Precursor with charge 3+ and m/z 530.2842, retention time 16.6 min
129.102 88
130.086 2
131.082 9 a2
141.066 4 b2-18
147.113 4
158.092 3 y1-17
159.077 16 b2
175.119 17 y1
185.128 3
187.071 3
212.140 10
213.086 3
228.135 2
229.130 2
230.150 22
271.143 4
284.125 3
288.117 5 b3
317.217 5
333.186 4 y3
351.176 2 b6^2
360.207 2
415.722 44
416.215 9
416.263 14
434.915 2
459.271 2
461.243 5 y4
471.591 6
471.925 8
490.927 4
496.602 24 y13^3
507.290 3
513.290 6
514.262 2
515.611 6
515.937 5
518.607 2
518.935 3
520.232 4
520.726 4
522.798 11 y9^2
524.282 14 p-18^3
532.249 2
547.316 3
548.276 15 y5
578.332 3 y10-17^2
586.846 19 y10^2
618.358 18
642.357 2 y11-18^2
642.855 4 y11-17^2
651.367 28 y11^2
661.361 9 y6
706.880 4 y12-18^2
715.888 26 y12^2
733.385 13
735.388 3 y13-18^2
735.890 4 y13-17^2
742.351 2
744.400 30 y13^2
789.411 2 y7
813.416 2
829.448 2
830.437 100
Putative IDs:
#1 TGEEKRVQLSQTGR (confident)
Modifications: none
Formula: C64H113N23O24
Theoretical neutral mass: 1587.8329 Da
Error: -1.3 ppm
Bonds covered: 12 of 13
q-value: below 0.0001
Neutral mass: 1587.831 Da
Residues whose order the peaks leave open: T12-G13

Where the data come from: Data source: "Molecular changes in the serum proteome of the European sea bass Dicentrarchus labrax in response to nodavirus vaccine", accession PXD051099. The sample analysed here came from Dicentrarchus labrax. Experimental condition: material: blood serum. Cleavage enzyme: trypsin. Tandem mass spectra were obtained on Orbitrap Exploris 480.